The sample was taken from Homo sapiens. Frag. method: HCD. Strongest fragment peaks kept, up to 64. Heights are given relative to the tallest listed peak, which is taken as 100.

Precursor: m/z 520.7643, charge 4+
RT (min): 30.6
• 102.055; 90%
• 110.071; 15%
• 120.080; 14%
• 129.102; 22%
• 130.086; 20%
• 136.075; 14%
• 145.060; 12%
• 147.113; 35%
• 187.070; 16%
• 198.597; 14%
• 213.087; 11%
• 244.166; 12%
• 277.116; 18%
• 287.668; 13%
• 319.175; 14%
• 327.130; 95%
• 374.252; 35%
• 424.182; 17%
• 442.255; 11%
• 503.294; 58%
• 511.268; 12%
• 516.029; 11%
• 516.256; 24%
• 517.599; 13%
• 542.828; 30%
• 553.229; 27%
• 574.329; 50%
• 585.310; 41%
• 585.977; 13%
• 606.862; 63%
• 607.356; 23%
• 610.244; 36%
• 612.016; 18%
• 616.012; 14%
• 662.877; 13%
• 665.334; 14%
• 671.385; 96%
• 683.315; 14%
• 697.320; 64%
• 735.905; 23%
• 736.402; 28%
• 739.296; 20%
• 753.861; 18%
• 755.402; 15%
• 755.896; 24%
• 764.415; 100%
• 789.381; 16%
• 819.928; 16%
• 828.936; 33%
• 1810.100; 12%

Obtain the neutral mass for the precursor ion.
Evaluating 4 × (m/z − 1.00728) gives 2079.028 Da.

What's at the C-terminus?
Lysine, symbol K.

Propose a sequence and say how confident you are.
PN(deam)GGPEGEEQIRGALAEARK
Probability: 0.99

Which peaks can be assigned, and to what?
764.415 [y(14)++]; 671.385 [y(12)++]; 327.130 [b(4)+]; 102.055 [imm. E]; 697.320 [b(14)++]; 606.862 [y(11)++]; 503.294 [y(4)+]; 574.329 [y(5)+]; 585.310 [y(16)+++]; 610.244 [b(7)+]; 374.252 [y(3)+]; 147.113 [y(1)+]; 828.936 [y(15)++]; 542.828 [y(10)++]; 736.402 [y(13)++ isotope]; 553.229 [b(6)+]; 755.896 [y(14)-NH3++]; 735.905 [y(13)++]; 129.102 [y(1)-H2O+]; 130.086 [y(1)-NH3+]; 739.296 [b(8)+]; 753.861 [b(15)++]; 424.182 [b(5)+]; 819.928 [y(15)-H2O++]; 789.381 [b(16)++]; 187.070 [EG internal]; 287.668 [y(5)++]; 213.087 [b(2)+]

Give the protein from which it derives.
Vinculin (VCL, P18206), residues 398 to 417.

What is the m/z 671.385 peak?
That peak, m/z 671.385, is y(12)++: the last 12 residues (EQIRGALAEARK), charge 2+.